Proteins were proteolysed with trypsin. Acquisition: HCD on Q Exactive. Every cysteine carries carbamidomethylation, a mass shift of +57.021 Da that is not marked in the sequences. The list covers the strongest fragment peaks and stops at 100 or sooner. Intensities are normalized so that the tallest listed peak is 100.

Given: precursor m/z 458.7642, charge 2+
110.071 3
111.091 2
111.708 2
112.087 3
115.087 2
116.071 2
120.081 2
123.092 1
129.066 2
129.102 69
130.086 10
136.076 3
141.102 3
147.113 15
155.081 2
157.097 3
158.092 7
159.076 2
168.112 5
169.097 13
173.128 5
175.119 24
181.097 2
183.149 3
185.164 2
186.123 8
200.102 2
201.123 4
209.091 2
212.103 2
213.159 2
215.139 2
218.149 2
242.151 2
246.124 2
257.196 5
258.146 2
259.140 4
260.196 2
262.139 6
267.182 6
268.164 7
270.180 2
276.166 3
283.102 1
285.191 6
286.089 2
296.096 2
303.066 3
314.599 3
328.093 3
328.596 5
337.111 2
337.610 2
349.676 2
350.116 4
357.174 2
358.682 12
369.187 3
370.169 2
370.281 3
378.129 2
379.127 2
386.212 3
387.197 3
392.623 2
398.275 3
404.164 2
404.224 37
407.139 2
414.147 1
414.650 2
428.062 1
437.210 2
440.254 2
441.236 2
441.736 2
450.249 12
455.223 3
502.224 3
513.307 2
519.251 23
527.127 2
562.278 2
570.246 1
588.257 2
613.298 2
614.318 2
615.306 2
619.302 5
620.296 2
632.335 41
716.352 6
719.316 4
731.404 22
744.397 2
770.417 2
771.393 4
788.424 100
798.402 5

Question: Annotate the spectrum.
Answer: 112.087 imm. R-NH3, 129.102 internal GV-CO, 157.097 internal GV, 158.092 y1-NH3+, 168.112 b2-H2O+, 169.097 b2-NH3+, 175.119 y1+, 185.164 internal VL-CO, 186.123 b2+, 213.159 internal VL, 257.196 a3+, 259.140 y2-NH3+, 267.182 b3-H2O+, 268.164 b3-NH3+, 270.180 internal GVL, 276.166 y2+, 285.191 b3+, 357.174 internal LDQ, 370.281 a4+, 386.212 y3-H2O+, 387.197 y3-NH3+, 398.275 b4+, 404.224 y3+, 450.249 precursor-NH3++, 502.224 y4-NH3+, 513.307 b5+, 519.251 y4+, 614.318 y5-H2O+, 615.306 y5-NH3+, 632.335 y5+, 731.404 y6+, 770.417 y7-H2O+, 771.393 y7-NH3+, 788.424 y7+

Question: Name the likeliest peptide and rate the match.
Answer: KGVLDQTR, firm, 99%

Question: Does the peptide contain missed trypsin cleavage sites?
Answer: The peptide has 1, after K1.

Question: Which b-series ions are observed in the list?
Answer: b2, b3, b4 and b5.

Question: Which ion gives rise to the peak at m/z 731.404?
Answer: That's y6+ at m/z 731.404, in other words the last 6 residues (VLDQTR), charge 1+.